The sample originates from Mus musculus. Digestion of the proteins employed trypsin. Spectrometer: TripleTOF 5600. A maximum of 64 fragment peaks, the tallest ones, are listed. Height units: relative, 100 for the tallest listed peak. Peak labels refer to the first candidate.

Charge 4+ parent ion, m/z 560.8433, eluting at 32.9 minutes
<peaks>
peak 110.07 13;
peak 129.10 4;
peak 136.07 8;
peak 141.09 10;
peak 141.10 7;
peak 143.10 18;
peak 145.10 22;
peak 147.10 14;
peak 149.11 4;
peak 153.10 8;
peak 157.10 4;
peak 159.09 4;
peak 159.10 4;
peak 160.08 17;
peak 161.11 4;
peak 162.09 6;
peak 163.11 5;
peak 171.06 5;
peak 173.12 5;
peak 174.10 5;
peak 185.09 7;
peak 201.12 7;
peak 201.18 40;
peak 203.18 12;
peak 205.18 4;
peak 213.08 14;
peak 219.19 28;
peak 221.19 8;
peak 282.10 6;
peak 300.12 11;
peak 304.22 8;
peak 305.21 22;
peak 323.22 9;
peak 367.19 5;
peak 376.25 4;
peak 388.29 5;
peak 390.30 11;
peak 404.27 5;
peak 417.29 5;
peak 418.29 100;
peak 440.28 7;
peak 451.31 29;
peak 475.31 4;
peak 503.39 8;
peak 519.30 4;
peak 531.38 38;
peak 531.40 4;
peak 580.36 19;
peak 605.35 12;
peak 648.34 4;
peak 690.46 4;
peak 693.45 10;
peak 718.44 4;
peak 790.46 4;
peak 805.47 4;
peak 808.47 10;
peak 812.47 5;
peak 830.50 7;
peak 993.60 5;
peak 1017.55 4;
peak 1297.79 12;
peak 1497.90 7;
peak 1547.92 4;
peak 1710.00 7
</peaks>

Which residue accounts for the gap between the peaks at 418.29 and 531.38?
That is a gap of 113.09, so it matches leucine or isoleucine (L/I) (residue mass 113.08).

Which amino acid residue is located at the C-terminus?
Lysine, symbol K.

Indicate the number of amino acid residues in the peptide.
The peptide has 12 residues.

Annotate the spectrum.
- 300.12: int(PDS)
- 305.21: cleaved tag
- 390.30: a1
- 418.29: b1
- 451.31: y1
- 503.39: a2
- 531.38: b2
- 580.36: y2
- 605.35: int(GK(+304.21)D)
- 693.45: y3
- 718.44: int(IGK(+304.21)D)
- 790.46: y4-H2O
- 808.47: y4
- 812.47: b5-H2O
- 830.50: b5
- 1297.79: y6
- 1497.90: y8
- 1547.92: b9
- 1710.00: y10

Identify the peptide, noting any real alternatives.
{"(+304.21)-LIPDSIGK(+304.21)DIEK(+304.21)": 0.99}

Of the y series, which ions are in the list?
y1, y2, y3, y4, y6, y8 and y10.

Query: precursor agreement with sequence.
The mass error is -5.1 ppm, as the calculated m/z is 560.8462.

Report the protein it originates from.
Small ribosomal subunit protein eS1 (Rps3a, P97351), residues 188 to 199 (not unique: other genes encoding it, 1).

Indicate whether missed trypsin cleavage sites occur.
Cleavage did not occur after K8; the total is 1.